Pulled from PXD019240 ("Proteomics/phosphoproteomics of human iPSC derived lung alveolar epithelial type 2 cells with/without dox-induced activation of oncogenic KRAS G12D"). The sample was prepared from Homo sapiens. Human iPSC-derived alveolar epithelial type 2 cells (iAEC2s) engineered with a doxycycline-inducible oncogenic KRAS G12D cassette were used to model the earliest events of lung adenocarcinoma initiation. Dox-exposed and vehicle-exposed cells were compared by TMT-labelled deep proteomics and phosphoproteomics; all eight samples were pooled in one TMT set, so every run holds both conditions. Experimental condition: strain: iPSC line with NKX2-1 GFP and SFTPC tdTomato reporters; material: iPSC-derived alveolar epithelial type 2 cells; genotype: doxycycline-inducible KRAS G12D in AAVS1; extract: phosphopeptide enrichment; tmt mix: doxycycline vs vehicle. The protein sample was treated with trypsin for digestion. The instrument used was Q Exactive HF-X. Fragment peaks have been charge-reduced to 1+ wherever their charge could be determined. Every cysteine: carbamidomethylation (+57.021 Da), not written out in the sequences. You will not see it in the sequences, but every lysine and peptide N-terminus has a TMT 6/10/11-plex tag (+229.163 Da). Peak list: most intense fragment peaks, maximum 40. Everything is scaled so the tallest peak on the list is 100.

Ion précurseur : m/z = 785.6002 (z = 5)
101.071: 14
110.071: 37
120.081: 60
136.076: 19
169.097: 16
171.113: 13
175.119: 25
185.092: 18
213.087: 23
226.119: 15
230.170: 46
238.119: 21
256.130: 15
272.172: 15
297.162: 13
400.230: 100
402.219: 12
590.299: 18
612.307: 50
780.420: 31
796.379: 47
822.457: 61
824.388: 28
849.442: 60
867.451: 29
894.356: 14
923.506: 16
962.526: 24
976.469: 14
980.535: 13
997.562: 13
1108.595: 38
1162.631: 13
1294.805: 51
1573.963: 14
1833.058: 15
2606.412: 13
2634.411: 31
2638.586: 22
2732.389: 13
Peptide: AHSSPASLQLGAVS(ph)PGTLT(ph)PTGVVSGPAATPTAQHLR
Confidence: doubtful
Other contenders: AHSSPASLQLGAVS(ph)PGTLTPTGVVS(ph)GPAATPTAQHLR (doubtful); AHSSPASLQLGAVSPGTLT(ph)PTGVVS(ph)GPAATPTAQHLR (doubtful); AHSSPASLQLGAVS(ph)PGTLTPT(ph)GVVSGPAATPTAQHLR (doubtful)
Precursor neutral mass: 3922.965 Da
Explained peaks, taking the likeliest candidate:
mz,ion
822.46,y(7)+
849.44,b(7)-H2O+
230.17,tag ion
1108.60,b(9)+
110.07,immonium H
780.42,b(6)+
867.45,b(7)+
175.12,y(1)+
962.53,b(8)-H2O+
238.12,internal SPA-H2O
923.51,y(8)+
226.12,internal GPA
256.13,internal SPA
101.07,immonium Q
1162.63,y(11)+
980.54,b(8)+